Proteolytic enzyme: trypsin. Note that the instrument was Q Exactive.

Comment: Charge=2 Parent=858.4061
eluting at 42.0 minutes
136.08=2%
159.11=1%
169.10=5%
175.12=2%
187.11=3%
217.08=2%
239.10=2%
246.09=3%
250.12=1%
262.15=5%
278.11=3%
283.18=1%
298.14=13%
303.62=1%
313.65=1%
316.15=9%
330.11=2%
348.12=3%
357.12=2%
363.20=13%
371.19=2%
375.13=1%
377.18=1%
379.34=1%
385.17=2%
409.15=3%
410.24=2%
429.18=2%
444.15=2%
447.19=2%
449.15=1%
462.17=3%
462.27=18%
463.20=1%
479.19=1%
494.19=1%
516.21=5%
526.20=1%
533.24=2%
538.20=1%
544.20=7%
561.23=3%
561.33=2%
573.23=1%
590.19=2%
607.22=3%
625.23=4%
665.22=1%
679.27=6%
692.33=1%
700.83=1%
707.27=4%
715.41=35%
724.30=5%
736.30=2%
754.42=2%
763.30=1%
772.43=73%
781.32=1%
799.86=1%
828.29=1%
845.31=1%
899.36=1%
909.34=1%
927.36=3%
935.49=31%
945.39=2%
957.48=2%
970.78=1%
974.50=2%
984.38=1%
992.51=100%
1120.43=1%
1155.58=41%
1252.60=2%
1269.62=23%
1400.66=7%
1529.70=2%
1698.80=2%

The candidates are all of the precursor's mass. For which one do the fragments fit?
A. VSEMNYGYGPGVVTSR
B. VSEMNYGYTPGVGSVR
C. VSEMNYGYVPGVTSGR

Answer: A (VSEMNYGYGPGVVTSR).

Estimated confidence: 99%
Fragment assignments: 136.08 = immonium Y, 159.11 = a2+, 169.10 = b2-H2O+, 175.12 = y1+, 187.11 = b2+, 217.08 = int SE, 246.09 = int MN, 250.12 = int NY-CO, 262.15 = y2+, 278.11 = int NY, 298.14 = b3-H2O+, 316.15 = b3+, 330.11 = int SEM-H2O, 348.12 = int SEM, 357.12 = int EMN-H2O, 363.20 = y3+, 375.13 = int EMN, 409.15 = int MNY, 429.18 = b4-H2O+, 447.19 = b4+, 462.17 = int SEMN, 462.27 = y4+, 533.24 = a5+, 538.20 = int EMNY, 544.20 = b5-NH3+, 561.23 = b5+, 561.33 = y5+, 700.83 = y13++, 707.27 = b6-NH3+, 715.41 = y7+, 724.30 = b6+, 754.42 = y8-H2O+, 763.30 = b7-H2O+, 772.43 = y8+, 781.32 = b7+, 799.86 = y15-H2O++, 927.36 = b8-NH3+, 935.49 = y9+, 974.50 = y10-H2O+, 984.38 = b9-NH3+, 992.51 = y10+, 1155.58 = y11+, 1252.60 = y12-NH3+, 1269.62 = y12+, 1400.66 = y13+, 1529.70 = y14+